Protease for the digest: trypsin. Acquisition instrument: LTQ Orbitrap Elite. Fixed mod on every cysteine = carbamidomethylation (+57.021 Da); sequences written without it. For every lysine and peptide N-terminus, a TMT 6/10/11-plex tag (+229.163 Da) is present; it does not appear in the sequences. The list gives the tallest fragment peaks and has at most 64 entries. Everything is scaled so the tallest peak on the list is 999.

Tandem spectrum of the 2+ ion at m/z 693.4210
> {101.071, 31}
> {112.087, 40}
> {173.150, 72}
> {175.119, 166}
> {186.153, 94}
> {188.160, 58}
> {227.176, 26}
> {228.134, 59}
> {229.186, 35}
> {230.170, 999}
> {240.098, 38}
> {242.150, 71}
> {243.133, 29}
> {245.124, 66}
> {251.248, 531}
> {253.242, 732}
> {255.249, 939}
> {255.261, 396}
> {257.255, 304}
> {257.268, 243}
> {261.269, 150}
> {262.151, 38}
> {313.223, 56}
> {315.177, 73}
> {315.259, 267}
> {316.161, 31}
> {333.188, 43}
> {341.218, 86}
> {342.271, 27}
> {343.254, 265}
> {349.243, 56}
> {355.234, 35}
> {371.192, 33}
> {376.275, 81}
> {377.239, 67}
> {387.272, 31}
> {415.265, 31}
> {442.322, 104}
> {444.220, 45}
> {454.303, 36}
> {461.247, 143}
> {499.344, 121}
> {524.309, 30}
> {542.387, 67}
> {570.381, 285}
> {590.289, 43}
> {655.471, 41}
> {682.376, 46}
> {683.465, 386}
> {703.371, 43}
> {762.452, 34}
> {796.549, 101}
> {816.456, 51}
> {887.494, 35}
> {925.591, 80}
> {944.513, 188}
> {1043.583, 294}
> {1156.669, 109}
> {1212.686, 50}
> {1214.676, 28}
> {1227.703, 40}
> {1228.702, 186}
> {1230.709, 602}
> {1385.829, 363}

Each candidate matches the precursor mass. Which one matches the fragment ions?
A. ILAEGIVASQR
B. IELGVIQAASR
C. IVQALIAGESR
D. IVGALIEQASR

D
b and y ions that find a matching peak: 5 for A, 5 for B, 8 for C and 17 for D.

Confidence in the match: 0.99
Explained peaks:
- y1+ +R, 175.119
- y2+ +S, 262.151
- y3+ +A, 333.188
- y4+ +Q, 461.247
- y5+ +E, 590.289
- y6+ +I, 703.371
- y7+ +L, 816.456
- y8+ +A, 887.494
- y9+ +G, 944.513
- y10+ +V, 1043.583
- b1+ +I, 343.254
- b2+ +V, 442.322
- b3+ +G, 499.344
- b4+ +A, 570.381
- b5+ +L, 683.465
- b6+ +I, 796.549
- b7+ +E, 925.591
- y2-NH3+, 245.124
- y3-H2O+, 315.177
- y3-NH3+, 316.161
- y4-NH3+, 444.220
- a1+, 315.259
- a4+, 542.387
- a5+, 655.471
- precursor+, 1385.829
- internal-VGA, 228.134
- internal-GAL, 242.150
- internal-VGAL, 341.218
- internal-GALI, 355.234
- internal-IEQ, 371.192
- Imm-Q, 101.071
- Imm-R-NH3, 112.087
- cleaved tag, 230.170